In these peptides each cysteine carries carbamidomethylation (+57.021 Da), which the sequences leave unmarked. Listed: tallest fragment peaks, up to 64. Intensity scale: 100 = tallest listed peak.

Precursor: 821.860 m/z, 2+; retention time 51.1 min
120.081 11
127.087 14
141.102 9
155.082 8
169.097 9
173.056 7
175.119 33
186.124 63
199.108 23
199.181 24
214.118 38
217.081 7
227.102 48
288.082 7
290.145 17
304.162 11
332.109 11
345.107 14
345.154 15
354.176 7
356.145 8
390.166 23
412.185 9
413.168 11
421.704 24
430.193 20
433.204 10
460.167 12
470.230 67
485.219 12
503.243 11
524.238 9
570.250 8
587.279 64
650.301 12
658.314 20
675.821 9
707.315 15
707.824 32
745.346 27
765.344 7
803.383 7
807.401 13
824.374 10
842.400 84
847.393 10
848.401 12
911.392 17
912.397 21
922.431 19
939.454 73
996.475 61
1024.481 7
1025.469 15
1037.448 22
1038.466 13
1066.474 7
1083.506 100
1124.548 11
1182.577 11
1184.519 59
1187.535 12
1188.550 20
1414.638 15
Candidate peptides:
  TDDQVSGPPSAPAEDR picked at isotope +1 75%
  TDDQ(+0.98)VSGPPSAPAEDR 15%
Source protein: Protein TFG (TFG, Q92734)
Location: 188-203
Organism: Homo sapiens
Measured neutral mass: 1641.705 Da (M+1 peak)
Peak assignments (top candidate): 127.087 is internal-GP-CO, 141.102 is internal-AP-CO, 155.082 is internal-GP, 169.097 is internal-AP, 175.119 is y1, 217.081 is b2, 290.145 is y2, 332.109 is b3, 413.168 is internal-PAED, 421.704 is y8^2+, 430.193 is internal-DQVS, 460.167 is b4, 470.230 is y9^2+, 570.250 is y5-NH3, 587.279 is y5, 658.314 is y6, 745.346 is y7, 842.400 is y8, 922.431 is y9-NH3, 939.454 is y9, 996.475 is y10, 1037.448 is b11-H2O, 1066.474 is y11-NH3, 1083.506 is y11, 1182.577 is y12

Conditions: Sample source (organism): Homo sapiens. These are HCD spectra.